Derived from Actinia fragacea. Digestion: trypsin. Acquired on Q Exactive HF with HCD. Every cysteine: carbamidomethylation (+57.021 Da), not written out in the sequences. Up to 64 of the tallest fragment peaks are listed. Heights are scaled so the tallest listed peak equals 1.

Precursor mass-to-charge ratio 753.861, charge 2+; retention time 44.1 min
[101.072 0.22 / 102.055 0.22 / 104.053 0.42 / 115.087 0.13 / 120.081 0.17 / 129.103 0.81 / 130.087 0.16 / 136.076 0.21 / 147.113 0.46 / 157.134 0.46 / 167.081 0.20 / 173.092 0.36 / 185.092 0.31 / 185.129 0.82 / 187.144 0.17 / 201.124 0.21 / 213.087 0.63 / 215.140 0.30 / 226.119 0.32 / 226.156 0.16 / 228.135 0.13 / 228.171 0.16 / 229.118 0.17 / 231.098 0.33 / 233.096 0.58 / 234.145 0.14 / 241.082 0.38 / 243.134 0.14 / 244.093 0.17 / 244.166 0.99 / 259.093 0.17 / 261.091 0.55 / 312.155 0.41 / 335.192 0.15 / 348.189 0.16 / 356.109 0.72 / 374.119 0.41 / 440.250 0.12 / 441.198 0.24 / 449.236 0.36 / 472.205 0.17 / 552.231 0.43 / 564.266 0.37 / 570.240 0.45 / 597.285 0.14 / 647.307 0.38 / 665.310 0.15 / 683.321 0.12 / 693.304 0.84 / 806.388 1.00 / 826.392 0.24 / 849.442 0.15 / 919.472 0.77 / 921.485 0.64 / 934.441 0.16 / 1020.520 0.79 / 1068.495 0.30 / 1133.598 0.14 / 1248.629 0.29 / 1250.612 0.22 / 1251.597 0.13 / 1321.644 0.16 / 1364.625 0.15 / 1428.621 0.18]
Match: EEDLTLIEDTNSK
Confidence: almost certain
PTMs: none; Formula: C62H103N15O28; Explained intensity: 42%; From protein: Myosin-10-like (LOC116307794, A0A6P8J216); Position in protein: 972-984; Specificity: one end was not made by the enzyme; Order not fixed by the main ion series: none
Fragment ions: 806.39: y7 | 693.30: y6 | 129.10: y1-18 | 1020.52: y9 | 919.47: y8 | 356.11: b3-18 | 147.11: y1 | 570.24: b5-18 | 374.12: b3 | 241.08: b2-18 | 564.27: y5 | 449.24: y4 | 231.10: a2 | 1248.63: y11 | 102.06: a1 | 259.09: b2 | 130.09: y1-17 | 348.19: y3 | 234.15: y2 | 1133.60: y10 | 683.32: b6-18